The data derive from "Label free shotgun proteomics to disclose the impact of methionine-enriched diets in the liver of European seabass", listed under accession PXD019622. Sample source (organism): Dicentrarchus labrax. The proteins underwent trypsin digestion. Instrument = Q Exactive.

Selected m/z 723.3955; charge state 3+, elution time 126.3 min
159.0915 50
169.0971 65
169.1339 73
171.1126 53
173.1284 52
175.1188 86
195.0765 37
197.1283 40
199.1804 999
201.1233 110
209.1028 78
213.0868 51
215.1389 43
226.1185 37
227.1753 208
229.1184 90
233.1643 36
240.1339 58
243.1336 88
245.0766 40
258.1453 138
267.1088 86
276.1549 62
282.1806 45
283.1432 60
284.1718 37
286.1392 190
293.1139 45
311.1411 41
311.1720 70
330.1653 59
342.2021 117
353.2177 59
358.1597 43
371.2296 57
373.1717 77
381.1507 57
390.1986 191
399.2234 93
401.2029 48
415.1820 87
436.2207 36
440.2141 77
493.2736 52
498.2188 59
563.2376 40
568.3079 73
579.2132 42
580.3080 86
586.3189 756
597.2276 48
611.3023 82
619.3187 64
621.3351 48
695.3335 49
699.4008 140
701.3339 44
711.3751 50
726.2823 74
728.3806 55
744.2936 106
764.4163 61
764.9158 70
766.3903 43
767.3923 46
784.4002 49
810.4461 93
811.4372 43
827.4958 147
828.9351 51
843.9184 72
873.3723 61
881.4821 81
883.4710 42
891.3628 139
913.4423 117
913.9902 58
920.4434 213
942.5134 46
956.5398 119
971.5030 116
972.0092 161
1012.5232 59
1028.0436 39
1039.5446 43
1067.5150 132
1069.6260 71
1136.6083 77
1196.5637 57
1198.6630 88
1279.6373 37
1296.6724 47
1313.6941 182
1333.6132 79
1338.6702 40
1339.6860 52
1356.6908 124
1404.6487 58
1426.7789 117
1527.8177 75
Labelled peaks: 276.1549 is y2; 390.1986 is y3; 586.3189 is y5; 699.4008 is y6; 827.4958 is y7; 956.5398 is y8; 1069.6260 is y9; 1198.6630 is y10; 1313.6941 is y11; 1426.7789 is y12; 1527.8177 is y13; 764.4163 is y13++; 828.9351 is y14++; 913.9902 is y16++; 971.5030 is y17++; 1028.0436 is y18++; 227.1753 is b2; 342.2021 is b3; 399.2234 is b4; 258.1453 is y2-H2O; 373.1717 is y3-NH3; 568.3079 is y5-H2O; 1296.6724 is y11-NH3; 881.4821 is b16-NH3++; 199.1804 is a2; 371.2296 is a4; 169.1339 is internal PV-CO; 171.1126 is internal GL; 197.1283 is internal PV; 201.1233 is internal ID-CO; 215.1389 is internal TL; 229.1184 is internal ID; 243.1336 is internal LE; 245.0766 is internal DE; 286.1392 is internal IDG; 311.1720 is internal PVN; 330.1653 is internal TLD; 358.1597 is internal LDE; 401.2029 is internal GLET; 415.1820 is internal DGLE; 440.2141 is internal PVNE; 764.9158 is y13++ isotope; 972.0092 is y17++ isotope
Best hit: IIDGLETLDELEKLPVNEK (0.99)
Molecular formula: C96H162N22O34
Backbone bonds with an ion: 16 of 18
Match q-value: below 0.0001
From protein: Peptidyl-prolyl cis-trans isomerase (A0A8C4EVG6)
Precursor neutral mass: 2167.165 Da
Stretches of unproven order: P15-V16, E18-K19